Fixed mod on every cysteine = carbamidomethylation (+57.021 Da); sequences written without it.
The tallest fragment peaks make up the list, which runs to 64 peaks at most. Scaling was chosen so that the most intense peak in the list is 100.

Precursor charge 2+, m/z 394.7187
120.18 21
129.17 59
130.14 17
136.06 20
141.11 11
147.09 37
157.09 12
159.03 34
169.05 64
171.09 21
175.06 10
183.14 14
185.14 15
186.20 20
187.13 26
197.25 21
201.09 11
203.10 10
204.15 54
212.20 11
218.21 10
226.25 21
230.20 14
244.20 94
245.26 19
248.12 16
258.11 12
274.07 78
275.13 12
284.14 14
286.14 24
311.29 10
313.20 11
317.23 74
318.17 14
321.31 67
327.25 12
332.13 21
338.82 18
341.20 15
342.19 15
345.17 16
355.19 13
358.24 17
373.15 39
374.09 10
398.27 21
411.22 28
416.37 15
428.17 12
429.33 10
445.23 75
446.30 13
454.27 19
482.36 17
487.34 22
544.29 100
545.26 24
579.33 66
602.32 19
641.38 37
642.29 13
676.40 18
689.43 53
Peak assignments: 544.29 -> y5, 244.20 -> y2, 445.23 -> y4, 321.31 -> y6(2+), 129.17 -> y1-H2O, 147.09 -> y1, 641.38 -> y6, 358.24 -> y3, 341.20 -> y3-NH3, 446.30 -> y4+i, 428.17 -> y4-NH3
Call: FPVSNPK
Assignment confidence: 0.99
Formula: C37H57N9O10; Precursor error: +0.0 ppm; Intensity explained: 31%; Bonds covered: 6 of 6; Neutral mass: 787.423 Da

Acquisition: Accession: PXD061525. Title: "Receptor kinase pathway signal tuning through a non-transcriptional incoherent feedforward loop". organism=Arabidopsis thaliana. Digestion protease: trypsin. Measurements were performed with Orbitrap Fusion as the instrument. Fragment m/z values are accurate only to about 0.5.